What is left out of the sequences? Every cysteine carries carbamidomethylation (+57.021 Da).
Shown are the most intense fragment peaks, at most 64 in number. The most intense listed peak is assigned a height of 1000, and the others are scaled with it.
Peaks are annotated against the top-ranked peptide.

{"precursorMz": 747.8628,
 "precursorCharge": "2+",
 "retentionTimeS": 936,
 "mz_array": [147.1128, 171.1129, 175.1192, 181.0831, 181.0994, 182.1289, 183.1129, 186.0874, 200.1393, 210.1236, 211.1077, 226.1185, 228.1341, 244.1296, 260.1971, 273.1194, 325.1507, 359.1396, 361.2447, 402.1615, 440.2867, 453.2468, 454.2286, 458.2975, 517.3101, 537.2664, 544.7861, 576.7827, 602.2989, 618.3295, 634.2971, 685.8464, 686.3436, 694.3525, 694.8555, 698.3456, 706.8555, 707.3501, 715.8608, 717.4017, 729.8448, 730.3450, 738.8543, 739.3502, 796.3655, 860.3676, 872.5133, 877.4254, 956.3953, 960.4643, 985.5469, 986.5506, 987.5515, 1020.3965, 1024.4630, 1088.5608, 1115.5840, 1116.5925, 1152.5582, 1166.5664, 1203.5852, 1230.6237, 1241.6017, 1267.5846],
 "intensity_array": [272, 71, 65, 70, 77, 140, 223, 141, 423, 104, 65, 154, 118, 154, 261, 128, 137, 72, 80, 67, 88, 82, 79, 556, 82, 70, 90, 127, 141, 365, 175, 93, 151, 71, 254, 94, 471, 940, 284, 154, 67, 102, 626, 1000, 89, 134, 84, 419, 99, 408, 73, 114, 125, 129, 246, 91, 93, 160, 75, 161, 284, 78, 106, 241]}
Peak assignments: y1 = 147.11; y2 = 260.20; y3 = 361.24; y4 = 458.30; y5 = 618.33; y6 = 717.40; y7 = 877.43; y8 = 1024.46; y9 = 1152.56; y9^2+ = 576.78; y10 = 1267.58; y10^2+ = 634.30; b2 = 228.13; y4-18 = 440.29; y8-64 = 960.46; y9-64 = 1088.56; y9-64^2+ = 544.79; y10-64 = 1203.59; y10-64^2+ = 602.30; b2-18 = 210.12; b2-17 = 211.11; b3-18 = 325.15; b4-18 = 453.25; b4-17 = 454.23; b7-17 = 860.37; b8-17 = 1020.40; a2 = 200.14; prec-64^2+ = 715.86; prec-18^2+ = 738.85; prec-17^2+ = 739.35; internal DK = 244.13; internal CPT = 359.14
Sequence: QVDKM[+15.9949]CVCPTLK (99%)
Monoisotopic mass: 1493.7040 Da; Intensity explained: 61%; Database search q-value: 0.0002; Source protein: 2S seed storage protein 5 (SESA5, Q9FH31); Location: 108-119; Species: Arabidopsis thaliana; Precursor neutral mass: 1493.711 Da

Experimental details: Sample origin: Arabidopsis thaliana. The sample: strain: Columbia-0; material: germinating seeds; genotype: wild type; extract: total protein, chloroform/methanol precipitation, tryptic digest. Proteins were digested with trypsin. Acquired on Q Exactive HF with HCD.